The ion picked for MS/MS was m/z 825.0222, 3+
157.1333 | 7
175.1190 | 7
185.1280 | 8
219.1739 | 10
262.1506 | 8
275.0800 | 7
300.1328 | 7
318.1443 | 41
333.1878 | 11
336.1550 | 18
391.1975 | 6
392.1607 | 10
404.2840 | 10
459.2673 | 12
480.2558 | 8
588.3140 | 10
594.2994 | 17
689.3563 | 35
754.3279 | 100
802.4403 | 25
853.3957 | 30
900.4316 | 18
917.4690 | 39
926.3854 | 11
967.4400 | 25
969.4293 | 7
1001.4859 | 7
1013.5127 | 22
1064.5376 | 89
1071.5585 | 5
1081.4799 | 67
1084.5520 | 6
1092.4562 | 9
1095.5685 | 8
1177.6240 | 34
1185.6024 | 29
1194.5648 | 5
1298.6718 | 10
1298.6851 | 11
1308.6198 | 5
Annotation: 175.1190 = y1, 262.1506 = y2, 275.0800 = int C[Carbamidomethyl]N, 318.1443 = b3-H2O, 333.1878 = y3, 336.1550 = b3, 392.1607 = int PFM[Oxidation], 480.2558 = y4, 594.2994 = y5, 754.3279 = y6, 853.3957 = y7, 967.4400 = y8, 1081.4799 = y9, 1194.5648 = y10, 1308.6198 = y11
Sequences that fit:
* FSTMPFM[Oxidation]FC[Carbamidomethyl]NINNVC[Carbamidomethyl]NFASR - more likely than not, 70%
* FSTM[Oxidation]PFMFC[Carbamidomethyl]NINNVC[Carbamidomethyl]NFASR - less likely, 25%
The peaks do not settle the modification site.
From protein: Collagen alpha-5(IV) chain (COL4A5, P29400)
Position in protein: 1513-1532
Species: Homo sapiens

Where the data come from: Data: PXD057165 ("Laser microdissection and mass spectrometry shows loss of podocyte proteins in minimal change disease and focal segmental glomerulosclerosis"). The biological source of the sample is Homo sapiens. Recorded for this sample: material: kidney glomeruli (laser-microdissected, FFPE biopsy); clinical group: primary focal segmental glomerulosclerosis. Enzyme: trypsin. Data were collected on Q Exactive.